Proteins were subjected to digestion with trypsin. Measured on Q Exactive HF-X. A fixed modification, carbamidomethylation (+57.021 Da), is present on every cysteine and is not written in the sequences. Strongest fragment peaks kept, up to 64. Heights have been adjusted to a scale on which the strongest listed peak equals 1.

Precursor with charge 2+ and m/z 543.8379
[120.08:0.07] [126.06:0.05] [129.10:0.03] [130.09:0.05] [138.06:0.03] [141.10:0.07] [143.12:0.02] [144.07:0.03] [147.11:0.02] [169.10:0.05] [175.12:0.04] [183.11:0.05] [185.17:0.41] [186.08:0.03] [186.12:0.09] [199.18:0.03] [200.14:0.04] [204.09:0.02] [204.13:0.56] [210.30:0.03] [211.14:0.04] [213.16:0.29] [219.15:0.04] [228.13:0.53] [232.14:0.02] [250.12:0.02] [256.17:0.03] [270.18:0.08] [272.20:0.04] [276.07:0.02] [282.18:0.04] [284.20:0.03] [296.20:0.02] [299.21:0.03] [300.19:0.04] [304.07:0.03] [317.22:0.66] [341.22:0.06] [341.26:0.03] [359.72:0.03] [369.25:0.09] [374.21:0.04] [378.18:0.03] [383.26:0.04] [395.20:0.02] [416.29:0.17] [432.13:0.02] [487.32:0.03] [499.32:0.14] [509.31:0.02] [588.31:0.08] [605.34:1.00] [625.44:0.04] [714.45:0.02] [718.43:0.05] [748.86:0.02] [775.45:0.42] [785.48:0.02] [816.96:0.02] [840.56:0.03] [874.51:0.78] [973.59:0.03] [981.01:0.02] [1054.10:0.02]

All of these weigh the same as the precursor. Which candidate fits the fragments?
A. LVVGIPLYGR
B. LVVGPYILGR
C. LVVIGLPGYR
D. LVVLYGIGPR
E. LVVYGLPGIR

Option A.

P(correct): 0.99
Ions assigned: {"175.12": "y1", "232.14": "y2", "395.20": "y3", "605.34": "y5", "718.43": "y6", "359.72": "y6++", "775.45": "y7", "874.51": "y8", "973.59": "y9", "213.16": "b2", "369.25": "b4", "378.18": "y3-NH3", "588.31": "y5-NH3", "185.17": "a2", "341.26": "a4", "211.14": "internal-IP", "256.17": "internal-VVG", "270.18": "internal-VGI", "374.21": "internal-PLY"}